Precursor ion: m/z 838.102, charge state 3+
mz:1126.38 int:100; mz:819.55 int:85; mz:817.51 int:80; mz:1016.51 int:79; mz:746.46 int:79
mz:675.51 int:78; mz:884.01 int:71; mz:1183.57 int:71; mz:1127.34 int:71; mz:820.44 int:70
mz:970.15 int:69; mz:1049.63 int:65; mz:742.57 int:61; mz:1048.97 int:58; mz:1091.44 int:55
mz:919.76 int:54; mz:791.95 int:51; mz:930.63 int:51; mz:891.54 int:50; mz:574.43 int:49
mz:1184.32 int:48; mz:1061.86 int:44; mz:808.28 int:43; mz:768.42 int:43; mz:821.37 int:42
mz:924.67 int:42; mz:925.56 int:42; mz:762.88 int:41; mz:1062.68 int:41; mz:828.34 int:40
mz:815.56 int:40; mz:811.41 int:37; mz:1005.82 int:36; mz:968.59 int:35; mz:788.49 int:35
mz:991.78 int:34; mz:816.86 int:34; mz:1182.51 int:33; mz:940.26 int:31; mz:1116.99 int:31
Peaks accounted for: 574.43 y5, 675.51 y6, 746.46 y7, 817.51 y8, 930.63 y9, 815.56 y15^2, 768.42 b7, 742.57 b13^2, 791.95 b14^2, 884.01 b16^2, 919.76 b17^2, 970.15 b18^2, 1183.57 b22^2
Interpretation: VVDPEDIDMLQDLVLAATNEALK
P(correct): 90%
Intensity explained: 38%
Bond coverage: 9 of 22
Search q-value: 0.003
Protein: Nucleoid-associated protein YaaK (yaaK, P24281)
Location: 62-84
Organism: Bacillus subtilis
Precursor neutral mass: 2511.284 Da
Termini: one end was not made by the enzyme
Stretches of unproven order: V1-I7, M9-L13, N19-L22

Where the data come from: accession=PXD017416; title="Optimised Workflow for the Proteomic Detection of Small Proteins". Material from Bacillus subtilis subsp. subtilis str. 168 was analysed. enzyme=trypsin. Acquired with CID fragmentation. Expect fragment mass errors of up to 0.5 m/z.